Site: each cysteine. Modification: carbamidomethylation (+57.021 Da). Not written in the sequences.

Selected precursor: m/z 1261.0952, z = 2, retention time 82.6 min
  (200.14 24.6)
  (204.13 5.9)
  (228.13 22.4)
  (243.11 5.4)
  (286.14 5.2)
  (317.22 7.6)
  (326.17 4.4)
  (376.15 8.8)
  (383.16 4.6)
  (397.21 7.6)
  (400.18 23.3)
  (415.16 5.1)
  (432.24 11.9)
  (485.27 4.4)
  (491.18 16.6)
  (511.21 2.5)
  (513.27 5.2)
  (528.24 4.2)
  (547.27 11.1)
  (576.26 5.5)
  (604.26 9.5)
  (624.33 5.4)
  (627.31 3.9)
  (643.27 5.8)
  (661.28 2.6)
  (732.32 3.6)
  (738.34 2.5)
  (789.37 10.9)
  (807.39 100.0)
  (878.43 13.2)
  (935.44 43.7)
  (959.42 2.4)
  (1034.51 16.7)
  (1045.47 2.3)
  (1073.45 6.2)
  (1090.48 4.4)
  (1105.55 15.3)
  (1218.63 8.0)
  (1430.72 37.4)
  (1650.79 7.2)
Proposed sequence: NIGDINQDGYPDIAVGAPYDDLGK with an M+1 precursor [fairly high, 90%]
Chemical formula: C110H166N28O40
Protein's organism: Homo sapiens
Measured neutral mass: 2520.176 Da (M+1 peak)
Fragment matches: {"a2": 200.14, "y2": 204.13, "b2": 228.13, "internal NQ": 243.11, "internal IGD": 286.14, "y3": 317.22, "internal PDI": 326.17, "internal YPD": 376.15, "b4-NH3": 383.16, "internal PDIA": 397.21, "b4": 400.18, "internal NQDG": 415.16, "y4": 432.24, "a5": 485.27, "internal PYDD": 491.18, "b5": 513.27, "y5": 547.27, "internal PYDDL": 604.26, "b6": 627.31, "internal PYDDLG": 661.28, "b7-NH3": 738.34, "y7-H2O": 789.37, "y7": 807.39, "y8": 878.43, "y9": 935.44, "y10": 1034.51, "b10-NH3": 1073.45, "b10": 1090.48, "y11": 1105.55, "y12": 1218.63, "y14": 1430.72, "y16": 1650.79}

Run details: Species of origin: Homo sapiens. Conditions of this sample: clinical group: rheumatoid arthritis; material: CD8+ T cells; method: LC-MS/MS Q Exactive. Proteins were digested with trypsin. The experiment used HCD for fragmentation.